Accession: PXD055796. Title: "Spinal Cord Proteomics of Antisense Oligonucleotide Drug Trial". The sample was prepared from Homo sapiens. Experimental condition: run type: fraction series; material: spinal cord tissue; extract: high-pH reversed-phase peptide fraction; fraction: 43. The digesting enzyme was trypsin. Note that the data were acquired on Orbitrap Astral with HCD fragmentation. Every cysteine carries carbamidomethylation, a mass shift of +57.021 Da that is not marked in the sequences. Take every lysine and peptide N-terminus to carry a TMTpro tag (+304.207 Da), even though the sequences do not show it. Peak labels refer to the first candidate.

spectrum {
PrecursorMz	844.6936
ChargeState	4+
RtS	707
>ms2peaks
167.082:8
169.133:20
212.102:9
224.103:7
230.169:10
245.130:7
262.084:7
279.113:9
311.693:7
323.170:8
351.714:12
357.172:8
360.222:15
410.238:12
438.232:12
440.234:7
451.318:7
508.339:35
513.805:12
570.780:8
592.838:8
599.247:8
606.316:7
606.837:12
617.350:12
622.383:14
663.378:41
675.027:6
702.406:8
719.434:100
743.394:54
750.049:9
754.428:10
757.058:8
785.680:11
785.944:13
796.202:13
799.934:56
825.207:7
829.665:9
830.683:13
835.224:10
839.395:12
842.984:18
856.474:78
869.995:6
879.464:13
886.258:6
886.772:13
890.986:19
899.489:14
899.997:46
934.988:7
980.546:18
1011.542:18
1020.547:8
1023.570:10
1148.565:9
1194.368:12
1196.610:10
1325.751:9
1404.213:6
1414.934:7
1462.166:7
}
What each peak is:
- 212.102: PN internal
- 262.084: CT internal
- 311.693: y3++
- 360.222: y4++
- 438.232: PSGPV internal
- 440.234: y5++
- 451.318: y1
- 508.339: y2
- 570.780: y7++
- 606.837: b4++
- 622.383: y3
- 663.378: b5++
- 702.406: y4-NH3
- 719.434: y4
- 743.394: b6++
- 799.934: b7++
- 856.474: b8++
- 879.464: y5
- 890.986: b9-H2O++
- 899.997: b9++
- 1011.542: b12-H2O++
- 1020.547: b12++
- 1325.751: b5
Possible identities:
1. KCEWLCLLSPSGPVCTCPNGK (confidence 99%)
PTMs: only the fixed ones | Precursor error: +0.7 ppm | Bonds covered: 13 of 20 | Protein: Prolow-density lipoprotein receptor-related protein 1 (LRP1, Q07954) | Position in protein: 4155-4175 | Precursor neutral mass: 3374.745 Da | Order not shown by the fragments: K1-W4, P10-G12, P13-V14, C15-T16